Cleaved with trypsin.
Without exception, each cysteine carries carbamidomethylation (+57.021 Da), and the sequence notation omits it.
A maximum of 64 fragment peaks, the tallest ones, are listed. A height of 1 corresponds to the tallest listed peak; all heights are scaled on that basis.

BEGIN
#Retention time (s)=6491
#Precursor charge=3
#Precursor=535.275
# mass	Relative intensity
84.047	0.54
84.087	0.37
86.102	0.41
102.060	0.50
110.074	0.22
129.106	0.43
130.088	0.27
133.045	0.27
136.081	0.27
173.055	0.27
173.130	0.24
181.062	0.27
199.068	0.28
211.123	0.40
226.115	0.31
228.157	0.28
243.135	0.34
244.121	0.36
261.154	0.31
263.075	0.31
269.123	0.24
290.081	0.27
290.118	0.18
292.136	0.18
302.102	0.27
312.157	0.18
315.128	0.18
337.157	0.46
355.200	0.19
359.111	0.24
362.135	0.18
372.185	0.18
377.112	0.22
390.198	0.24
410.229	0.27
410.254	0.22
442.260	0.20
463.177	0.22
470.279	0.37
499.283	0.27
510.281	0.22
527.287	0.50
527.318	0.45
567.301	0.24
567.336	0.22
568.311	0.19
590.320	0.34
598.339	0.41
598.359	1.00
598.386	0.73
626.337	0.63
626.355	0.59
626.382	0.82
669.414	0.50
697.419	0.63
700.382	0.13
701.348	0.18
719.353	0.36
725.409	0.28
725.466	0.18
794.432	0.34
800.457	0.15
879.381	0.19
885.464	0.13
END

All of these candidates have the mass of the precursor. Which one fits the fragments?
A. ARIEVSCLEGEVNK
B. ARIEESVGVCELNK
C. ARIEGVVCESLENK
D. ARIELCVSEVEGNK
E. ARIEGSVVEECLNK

Option C.

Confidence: very strong, 99%
Marked peaks: 130.088: y1-NH3; 243.135: y4-H2O²⁺; 261.154: y2; 372.185: y3-H2O; 390.198: y3; 470.279: b4; 527.287: b5; 590.320: y5; 626.355: b6; 701.348: y6-H2O; 719.353: y6; 879.381: y7; 885.464: b8